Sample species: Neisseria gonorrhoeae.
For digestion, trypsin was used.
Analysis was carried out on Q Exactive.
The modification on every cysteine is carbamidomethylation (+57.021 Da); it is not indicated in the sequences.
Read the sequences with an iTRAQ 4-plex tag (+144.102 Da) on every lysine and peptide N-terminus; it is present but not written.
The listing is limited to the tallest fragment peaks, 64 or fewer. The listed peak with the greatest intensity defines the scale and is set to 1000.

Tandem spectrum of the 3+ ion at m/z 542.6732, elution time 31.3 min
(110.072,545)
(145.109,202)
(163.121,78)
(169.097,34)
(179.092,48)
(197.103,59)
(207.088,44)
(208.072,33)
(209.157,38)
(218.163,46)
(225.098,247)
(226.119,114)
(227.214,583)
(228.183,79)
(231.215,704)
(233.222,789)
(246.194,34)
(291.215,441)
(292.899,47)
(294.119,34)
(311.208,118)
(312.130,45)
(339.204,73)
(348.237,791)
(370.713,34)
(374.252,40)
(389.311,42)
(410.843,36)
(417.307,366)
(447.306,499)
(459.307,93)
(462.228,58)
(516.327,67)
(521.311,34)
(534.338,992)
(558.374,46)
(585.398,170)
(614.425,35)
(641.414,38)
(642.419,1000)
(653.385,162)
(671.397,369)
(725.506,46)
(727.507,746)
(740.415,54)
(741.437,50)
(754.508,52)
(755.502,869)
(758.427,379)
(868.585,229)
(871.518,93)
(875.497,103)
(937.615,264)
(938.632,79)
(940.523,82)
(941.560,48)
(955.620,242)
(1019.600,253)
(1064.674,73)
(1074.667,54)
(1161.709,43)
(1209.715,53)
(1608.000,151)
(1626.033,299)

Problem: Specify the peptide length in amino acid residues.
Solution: Number of residues: 12.

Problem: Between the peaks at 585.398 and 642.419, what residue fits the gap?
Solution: The peaks are 57.021 apart, matching glycine (G) with residue mass 57.021.

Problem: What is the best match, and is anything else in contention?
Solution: KPAGIISHSVGK
How sure: near certain

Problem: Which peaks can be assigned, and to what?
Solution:
110.072	immonium H
145.109	intact tag
169.097	int PA
197.103	int SH-CO
207.088	int SH-H2O
209.157	b1++
225.098	int SH
226.119	int PAG
291.215	y1
294.119	int SHS-H2O
312.130	int SHS
339.204	int PAGI
348.237	y2
370.713	y6-H2O++
389.311	a1
417.307	b1
447.306	y3
516.327	y4-H2O
521.311	y9++
534.338	y4
585.398	b3
614.425	a4
642.419	b4
653.385	y5-H2O
671.397	y5
727.507	a5
740.415	y6-H2O
755.502	b5
758.427	y6
868.585	b6
871.518	y7
937.615	b7-H2O
955.620	b7
1074.667	b8-H2O
1161.709	b9-H2O
1209.715	y11

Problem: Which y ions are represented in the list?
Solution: y1, y2, y3, y4, y5, y6, y7, y9 and y11.

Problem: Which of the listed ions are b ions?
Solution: b1, b3, b4, b5, b6 and b7.